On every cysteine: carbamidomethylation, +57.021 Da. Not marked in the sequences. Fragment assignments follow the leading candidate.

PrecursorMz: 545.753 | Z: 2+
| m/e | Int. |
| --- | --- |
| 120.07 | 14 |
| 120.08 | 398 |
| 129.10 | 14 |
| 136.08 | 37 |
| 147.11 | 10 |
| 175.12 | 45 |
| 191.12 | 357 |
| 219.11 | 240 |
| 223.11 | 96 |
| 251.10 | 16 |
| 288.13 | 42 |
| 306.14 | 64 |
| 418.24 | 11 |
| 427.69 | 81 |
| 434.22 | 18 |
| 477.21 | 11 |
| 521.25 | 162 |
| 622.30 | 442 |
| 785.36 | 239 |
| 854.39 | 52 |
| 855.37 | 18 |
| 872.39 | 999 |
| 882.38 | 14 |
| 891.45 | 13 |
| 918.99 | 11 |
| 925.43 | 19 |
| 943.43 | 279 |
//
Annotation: y(1) +R (175.12), y(3) +QM (434.22), y(4) +S (521.25), y(5) +T (622.30), y(7) +SY (872.39), y(8) +A (943.43), b(2) +FA (219.11), b(3) +S (306.14), y(7)-H2O (854.39), y(7)-NH3 (855.37), y(7)-H2O^2 (427.69), y(8)-H2O (925.43), b(3)-H2O (288.13), a(2) (191.12), int SY-CO (223.11), int SY (251.10), imm. F (120.08), imm. Y (136.08)
Sequence: FASYTSQMR
Confidence: 99%
Calculated mass: 1089.4913 Da | Explained intensity: 91% | Bond coverage: 7 of 8 | Protein's organism: Spodoptera frugiperda | Measured neutral mass: 1089.491 Da | Residues whose order the peaks leave open: Q7-M8

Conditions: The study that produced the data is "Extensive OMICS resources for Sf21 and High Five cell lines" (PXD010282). Species listed for the study: Spodoptera frugiperda and Trichoplusia ni. Conditions of this sample: strain: High Five; material: cells; extract: tryptic peptides, high pH reversed-phase prefractionated; method: MaxQuant Andromeda peak list, HCD FTMS. The protease here was trypsin. The software merged each recognised isotope cluster into one peak at charge 1.